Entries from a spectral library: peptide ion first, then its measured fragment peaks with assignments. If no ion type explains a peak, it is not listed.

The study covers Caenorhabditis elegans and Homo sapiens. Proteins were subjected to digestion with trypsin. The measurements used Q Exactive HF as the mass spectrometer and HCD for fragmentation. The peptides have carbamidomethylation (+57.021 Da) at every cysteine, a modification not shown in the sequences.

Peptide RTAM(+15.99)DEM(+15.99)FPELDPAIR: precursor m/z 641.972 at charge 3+
169.10; 7 int PA
175.12; 29 y1
199.11; 14 int PE-CO
227.10; 19 int PE
245.08; 6 int DE
360.65; 9 b6++
434.17; 6 b7++
455.21; 9 int PELD
455.75; 16 y8++
456.29; 100 y4
476.23; 11 b4
527.26; 8 b5-CH4SO
571.32; 7 y5
591.26; 14 b5
684.41; 12 y6
720.30; 24 b6
803.33; 11 b7-CH4SO
813.45; 14 y7
867.33; 21 b7
910.50; 49 y8
Estimated confidence: confident